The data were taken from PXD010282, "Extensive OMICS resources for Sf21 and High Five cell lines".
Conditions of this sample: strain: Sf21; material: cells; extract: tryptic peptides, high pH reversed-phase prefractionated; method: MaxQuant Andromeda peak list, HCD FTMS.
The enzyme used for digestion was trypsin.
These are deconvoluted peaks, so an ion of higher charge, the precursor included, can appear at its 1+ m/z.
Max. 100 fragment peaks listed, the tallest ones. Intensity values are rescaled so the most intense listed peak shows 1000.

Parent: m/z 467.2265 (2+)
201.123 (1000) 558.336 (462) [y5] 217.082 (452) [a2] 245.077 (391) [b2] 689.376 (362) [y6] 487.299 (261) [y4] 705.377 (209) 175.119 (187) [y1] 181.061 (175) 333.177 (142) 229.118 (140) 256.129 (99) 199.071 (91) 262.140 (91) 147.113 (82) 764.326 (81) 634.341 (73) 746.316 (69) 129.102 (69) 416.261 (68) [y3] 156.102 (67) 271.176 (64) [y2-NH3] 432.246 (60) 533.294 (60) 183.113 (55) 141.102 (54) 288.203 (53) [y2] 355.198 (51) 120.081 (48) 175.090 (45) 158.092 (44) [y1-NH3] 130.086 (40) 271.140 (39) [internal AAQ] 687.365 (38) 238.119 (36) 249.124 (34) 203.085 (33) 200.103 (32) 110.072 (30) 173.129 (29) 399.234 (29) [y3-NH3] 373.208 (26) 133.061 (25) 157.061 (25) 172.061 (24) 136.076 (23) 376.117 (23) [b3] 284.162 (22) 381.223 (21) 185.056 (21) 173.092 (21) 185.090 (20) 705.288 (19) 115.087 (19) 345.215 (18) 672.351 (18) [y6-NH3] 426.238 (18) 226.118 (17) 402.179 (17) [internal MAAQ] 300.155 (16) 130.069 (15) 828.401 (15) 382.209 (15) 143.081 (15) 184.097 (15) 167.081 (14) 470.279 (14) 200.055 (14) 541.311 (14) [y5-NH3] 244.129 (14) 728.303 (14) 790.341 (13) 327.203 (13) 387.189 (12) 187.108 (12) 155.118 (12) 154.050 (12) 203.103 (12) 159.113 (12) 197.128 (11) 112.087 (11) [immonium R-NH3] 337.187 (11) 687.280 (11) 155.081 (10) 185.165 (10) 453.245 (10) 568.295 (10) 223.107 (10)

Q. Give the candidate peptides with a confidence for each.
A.
1. DEMAAQLR - 0.99

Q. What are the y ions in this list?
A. y1, y2, y3, y4, y5 and y6.

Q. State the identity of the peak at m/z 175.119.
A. m/z 175.119 is identified as y1, representing the last residue (R), charge 1+.